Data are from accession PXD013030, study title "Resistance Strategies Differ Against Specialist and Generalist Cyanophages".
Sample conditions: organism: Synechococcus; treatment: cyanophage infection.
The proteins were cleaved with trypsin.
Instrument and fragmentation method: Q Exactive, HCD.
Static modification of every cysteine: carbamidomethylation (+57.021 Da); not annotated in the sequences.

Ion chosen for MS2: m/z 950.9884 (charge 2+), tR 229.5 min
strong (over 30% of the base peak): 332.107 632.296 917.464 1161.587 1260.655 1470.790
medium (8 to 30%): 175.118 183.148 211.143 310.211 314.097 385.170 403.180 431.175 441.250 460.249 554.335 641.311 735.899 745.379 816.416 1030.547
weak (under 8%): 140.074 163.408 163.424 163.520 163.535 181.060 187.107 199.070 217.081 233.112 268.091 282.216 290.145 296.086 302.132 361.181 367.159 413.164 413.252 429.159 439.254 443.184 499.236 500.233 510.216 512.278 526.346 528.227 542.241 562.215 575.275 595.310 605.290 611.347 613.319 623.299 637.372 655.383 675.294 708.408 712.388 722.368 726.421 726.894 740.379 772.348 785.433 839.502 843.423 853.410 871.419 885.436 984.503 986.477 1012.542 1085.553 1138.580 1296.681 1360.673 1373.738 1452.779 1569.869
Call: ESDVPIVMLTALGDVADR
Certainty: high
Other contenders: none in contention
PTMs: none | Chemical formula: C81H137N21O29S | Calculated monoisotopic mass: 1899.9612 Da | Mass error: +0.6 ppm | Explained intensity: 87% | Cleavages seen: 16 of 17 | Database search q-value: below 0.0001 | Measured neutral mass: 1899.962 Da | Order taken from the database: E1-S2
Matched peaks:
y1 175.118
y2 290.145
y3 361.181
y4 460.249
y5 575.275
y6 632.296
y7 745.379
y8 816.416
y9 917.464
y10 1030.547
y11 1161.587
y12 1260.655
y13 1373.738
y14 1470.790
y14^2 735.899
y15 1569.869
y15^2 785.433
b2 217.081
b3 332.107
b4 431.175
b5 528.227
b6 641.311
b7 740.379
b8 871.419
b9 984.503
b10 1085.553
y10-H2O 1012.542
y14-H2O 1452.779
y14-H2O^2 726.894
b2-H2O 199.070
b3-H2O 314.097
b4-H2O 413.164
b5-H2O 510.216
b6-H2O 623.299
b7-H2O 722.368
b8-H2O 853.410
b11-H2O 1138.580
a4 403.180
a5 500.233
a6 613.319
a7 712.388
a8 843.423
int. PI-CO 183.148
int. PI 211.143
int. SDV 302.132
int. VPI 310.211
int. PIVM 441.250
int. PIVML 554.335
int. PIVMLT 655.383